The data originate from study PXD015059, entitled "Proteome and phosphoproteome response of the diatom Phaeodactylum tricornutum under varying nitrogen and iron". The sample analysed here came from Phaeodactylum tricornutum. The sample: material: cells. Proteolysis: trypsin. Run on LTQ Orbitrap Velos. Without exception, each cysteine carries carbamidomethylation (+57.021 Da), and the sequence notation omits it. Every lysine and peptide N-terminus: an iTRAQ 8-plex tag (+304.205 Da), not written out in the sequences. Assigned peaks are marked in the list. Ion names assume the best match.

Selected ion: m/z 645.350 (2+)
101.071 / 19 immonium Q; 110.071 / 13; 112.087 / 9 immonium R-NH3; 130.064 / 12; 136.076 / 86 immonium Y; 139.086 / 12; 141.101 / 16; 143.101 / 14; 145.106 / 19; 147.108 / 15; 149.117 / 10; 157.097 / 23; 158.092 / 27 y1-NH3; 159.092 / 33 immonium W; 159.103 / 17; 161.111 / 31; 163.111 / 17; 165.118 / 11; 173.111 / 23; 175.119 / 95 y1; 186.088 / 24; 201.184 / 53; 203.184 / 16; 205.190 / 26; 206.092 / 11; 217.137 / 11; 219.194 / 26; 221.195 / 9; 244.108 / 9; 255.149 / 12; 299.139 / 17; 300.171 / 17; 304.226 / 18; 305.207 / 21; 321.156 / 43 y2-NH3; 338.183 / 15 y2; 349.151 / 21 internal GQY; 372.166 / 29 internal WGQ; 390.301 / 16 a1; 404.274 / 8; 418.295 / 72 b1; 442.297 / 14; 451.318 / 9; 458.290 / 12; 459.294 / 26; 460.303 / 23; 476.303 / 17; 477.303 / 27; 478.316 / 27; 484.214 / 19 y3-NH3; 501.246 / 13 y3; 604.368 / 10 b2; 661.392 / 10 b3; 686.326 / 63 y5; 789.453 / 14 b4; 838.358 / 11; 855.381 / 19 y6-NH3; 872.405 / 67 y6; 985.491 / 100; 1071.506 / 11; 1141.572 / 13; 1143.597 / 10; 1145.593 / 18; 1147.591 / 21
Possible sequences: {"LWGQYYR": "99%"}
Elemental formula: C55[13C]7H88N15[15N]O14; Calculated monoisotopic mass: 1288.6871 Da; Matched intensity: 44%; From protein: Uncharacterized protein (PHATRDRAFT_31409, B7FR93); Residues: 153-159; Precursor neutral mass: 1288.685 Da; Order taken from the database: none